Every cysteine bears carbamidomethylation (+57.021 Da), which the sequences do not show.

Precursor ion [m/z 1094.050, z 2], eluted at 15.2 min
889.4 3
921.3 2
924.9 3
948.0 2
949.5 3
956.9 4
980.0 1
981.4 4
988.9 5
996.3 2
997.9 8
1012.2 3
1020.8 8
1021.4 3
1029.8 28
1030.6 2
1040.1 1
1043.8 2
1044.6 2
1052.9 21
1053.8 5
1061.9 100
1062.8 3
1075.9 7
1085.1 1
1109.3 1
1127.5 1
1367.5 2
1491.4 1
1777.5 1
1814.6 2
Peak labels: {"y16": 1814.6, "y17^2+": 981.4, "y18^2+": 1029.8, "b8": 949.5, "b17^2+": 956.9, "a8": 921.3, "b18^2+ or y18-H2O^2+": 1020.8}
Likeliest peptide: KPM(ox)M(ox)TAKEEISNYTGKAQK - 0.99
Mods: oxidation on M3 and oxidation on M4 | Molecular formula: C92H155N25O32S2 | Theoretical neutral mass: 2186.0711 Da | Explained intensity: 22% | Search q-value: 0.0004 | Protein match: Aldehyde-alcohol dehydrogenase (C8U37_1337, A0A2T5I843) | Residues: 12-30 | Protein's organism: Trichococcus patagoniensis | Observed mass: 2186.085 Da | Order not fixed by the main ion series: M4-E8, E9-A17, Q18-K19

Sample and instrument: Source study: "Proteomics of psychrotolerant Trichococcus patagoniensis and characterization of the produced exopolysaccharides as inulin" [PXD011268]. This one is from Trichococcus patagoniensis. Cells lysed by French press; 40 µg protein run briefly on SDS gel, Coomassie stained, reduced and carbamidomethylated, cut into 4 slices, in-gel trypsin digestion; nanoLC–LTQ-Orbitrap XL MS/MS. Recorded for this sample: strain: DSM 18806T; material: cells; treatment: growth at 30 °C; extract: French press lysate, in-gel tryptic digest; fraction: gel slice a. The proteins had been digested by trypsin. Method used for fragmentation: CID. Fragment m/z values are accurate only to about 0.5.